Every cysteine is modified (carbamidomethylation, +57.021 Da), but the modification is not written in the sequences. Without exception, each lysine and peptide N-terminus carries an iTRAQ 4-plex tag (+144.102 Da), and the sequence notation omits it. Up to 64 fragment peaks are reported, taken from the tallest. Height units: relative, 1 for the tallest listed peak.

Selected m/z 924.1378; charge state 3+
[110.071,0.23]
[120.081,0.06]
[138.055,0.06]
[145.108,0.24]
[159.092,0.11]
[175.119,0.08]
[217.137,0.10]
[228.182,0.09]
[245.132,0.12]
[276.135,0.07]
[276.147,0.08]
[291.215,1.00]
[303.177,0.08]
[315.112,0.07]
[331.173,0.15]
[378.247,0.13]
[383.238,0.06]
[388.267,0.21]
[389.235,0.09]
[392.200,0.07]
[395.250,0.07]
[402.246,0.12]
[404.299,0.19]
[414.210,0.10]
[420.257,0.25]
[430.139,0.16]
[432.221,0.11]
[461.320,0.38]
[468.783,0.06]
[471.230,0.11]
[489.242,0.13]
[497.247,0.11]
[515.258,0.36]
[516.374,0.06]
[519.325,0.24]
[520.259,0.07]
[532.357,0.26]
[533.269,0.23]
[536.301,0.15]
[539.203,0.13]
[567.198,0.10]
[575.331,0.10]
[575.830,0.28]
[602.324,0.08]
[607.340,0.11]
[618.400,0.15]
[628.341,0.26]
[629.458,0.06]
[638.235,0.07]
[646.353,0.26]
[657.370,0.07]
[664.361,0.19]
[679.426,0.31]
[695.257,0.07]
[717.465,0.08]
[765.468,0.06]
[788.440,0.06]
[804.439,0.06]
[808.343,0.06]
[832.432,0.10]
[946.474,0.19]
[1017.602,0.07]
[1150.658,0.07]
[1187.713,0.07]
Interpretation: GETTLWNPGCDHAGIATQVVVEK [high, 99%]
Molecular formula: C115[13C]6H192N32[15N]2O38S
Precursor error: -3.0 ppm
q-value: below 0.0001
Taxon: Mus musculus
Measured neutral mass: 2769.392 Da
Stretches of unproven order: G1-E2, P8-A13, G14-I15, A16-Q18
Marked peaks: y1 = 291.22, y2 = 420.26, y3 = 519.33, y4 = 618.40, y5 = 717.47, y8 = 1017.60, y10 = 1187.71, b2 = 331.17, b3 = 432.22, b4 = 533.27, b5 = 646.35, b6 = 832.43, b7 = 946.47, y2-H2O = 402.25, b3-H2O = 414.21, b4-H2O = 515.26, b5-H2O = 628.34, a2 = 303.18, a6 = 804.44, int. PGC = 315.11, int. PGCD = 430.14, int. PGCDH = 567.20, int. PGCDHA = 638.24, Imm-H = 110.07, Imm-W = 159.09, tag ion = 145.11

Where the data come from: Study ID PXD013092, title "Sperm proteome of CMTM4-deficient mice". organism=Mus musculus. The sample: material: sperm; itraq mix: Cmtm4 knockout and wild type. Digested with trypsin. Measurements were performed with Q Exactive as the instrument.